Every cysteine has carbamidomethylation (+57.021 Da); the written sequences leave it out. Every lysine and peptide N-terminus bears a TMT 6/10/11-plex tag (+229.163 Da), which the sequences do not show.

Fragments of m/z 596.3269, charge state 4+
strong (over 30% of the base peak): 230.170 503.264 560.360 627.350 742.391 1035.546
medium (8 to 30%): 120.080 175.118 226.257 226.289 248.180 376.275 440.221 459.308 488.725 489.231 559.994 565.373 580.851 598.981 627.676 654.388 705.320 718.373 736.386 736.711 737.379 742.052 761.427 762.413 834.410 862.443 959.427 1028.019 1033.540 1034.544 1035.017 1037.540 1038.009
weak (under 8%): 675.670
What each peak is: 376.28 is y1 +K, 560.36 is y3 +PS, 459.31 is y4^2+ +K, 580.85 is y6^2+ +NE, 654.39 is y7^2+ +F, 761.43 is y9^2+ +DV, 559.99 is y10^3+ +R, 627.35 is y12^3+ +SD, 1033.54 is y14^2+ +AD, 503.26 is b3 +SAD, 705.32 is b5 +SD, 488.73 is b7^2+ +RD, 959.43 is b7-NH3, 120.08 is imm. F, 230.17 is intact tag, 489.23 is b7^2+ isotope
Candidates, best first:
- SADSDRDVFNEKPSK, probability 0.99
Modifications: only the fixed ones | Formula: C94[13C]12H171N24[15N]3O34 | Calculated mass: 2381.2795 Da | Error: -0.4 ppm | Explained intensity: 50% | Backbone bonds with an ion: 10 of 14 | Protein: Peptidylprolyl isomerase domain and WD repeat-containing protein 1 (PPWD1, Q96BP3) | Taxon: Homo sapiens | Observed mass: 2381.278 Da

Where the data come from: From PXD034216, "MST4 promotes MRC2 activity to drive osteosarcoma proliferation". organism=Homo sapiens. Cell pellets lysed in SDT buffer, FASP trypsin digestion, TMT 6-plex labelling, high-pH reverse-phase fractionation, nanoLC C18 separation, Orbitrap data-dependent top10 HCD acquisition in positive mode. Sample details: strain: SaOS-2; material: osteosarcoma cells; tmt mix: MST4 overexpression and empty vector control, three replicates each. Proteolysis was carried out with trypsin. MS/MS on Orbitrap Fusion, fragmentation by HCD.